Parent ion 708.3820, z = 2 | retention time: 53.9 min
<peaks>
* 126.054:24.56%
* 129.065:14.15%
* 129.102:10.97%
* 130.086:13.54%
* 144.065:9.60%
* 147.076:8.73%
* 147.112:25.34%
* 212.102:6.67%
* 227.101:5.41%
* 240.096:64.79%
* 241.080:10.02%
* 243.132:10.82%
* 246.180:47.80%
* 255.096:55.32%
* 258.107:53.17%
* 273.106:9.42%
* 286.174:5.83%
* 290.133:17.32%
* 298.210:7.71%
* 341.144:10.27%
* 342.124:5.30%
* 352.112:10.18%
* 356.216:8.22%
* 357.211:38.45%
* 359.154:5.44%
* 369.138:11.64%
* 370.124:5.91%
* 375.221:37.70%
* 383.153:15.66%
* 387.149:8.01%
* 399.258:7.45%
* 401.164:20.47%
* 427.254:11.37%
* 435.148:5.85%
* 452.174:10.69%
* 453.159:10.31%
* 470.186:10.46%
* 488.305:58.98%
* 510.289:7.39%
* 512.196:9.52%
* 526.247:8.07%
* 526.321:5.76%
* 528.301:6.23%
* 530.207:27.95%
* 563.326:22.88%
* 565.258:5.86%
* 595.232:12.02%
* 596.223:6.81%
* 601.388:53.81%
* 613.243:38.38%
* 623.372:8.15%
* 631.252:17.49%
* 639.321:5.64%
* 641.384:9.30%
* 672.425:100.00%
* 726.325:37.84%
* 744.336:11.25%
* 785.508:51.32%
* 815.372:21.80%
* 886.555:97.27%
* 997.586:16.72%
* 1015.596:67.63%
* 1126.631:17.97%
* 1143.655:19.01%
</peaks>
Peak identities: y1 +K = 147.112, y2 +V = 246.180, y3 +E = 375.221, y4 +L = 488.305, y5 +L = 601.388, y6 +A = 672.425, y7 +L = 785.508, y8 +T = 886.555, y9 +E = 1015.596, y10 +Q = 1143.655, b1 +[Acetyl]-T = 144.065, b2 +E = 273.106, b3 +Q = 401.164, b4 +E = 530.207, b5 +T = 631.252, b6 +L = 744.336, b7 +A = 815.372, y1-H2O = 129.102, y1-NH3 = 130.086, y3-H2O = 357.211, y9-H2O = 997.586, y10-NH3 = 1126.631, y10-H2O^2 = 563.326, b2-H2O = 255.096, b3-H2O = 383.153, b4-H2O = 512.196, b5-H2O = 613.243, b6-H2O = 726.325, internal-EQ-H2O = 240.096, internal-LE = 243.132, internal-EQ = 258.107, internal-TLA = 286.174, internal-LAL = 298.210, internal-QET-H2O = 341.144, internal-LLE = 356.216, internal-QET = 359.154, internal-EQE-H2O = 369.138, internal-EQE = 387.149, internal-TLAL = 399.258, internal-ALLE = 427.254
Peptide: [Acetyl]-TEQETLALLEVK, secure, 99%
Precursor mass error: -4.3 ppm; Intensity explained: 84%; Bond coverage: 11 of 11; Source protein: Transmembrane protein 79 (TMEM79, Q9BSE2); Location: 2-13; Precursor neutral mass: 1414.749 Da

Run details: The analysed material came from Homo sapiens. Proteolysis was carried out with trypsin. Fragmentation mode: HCD.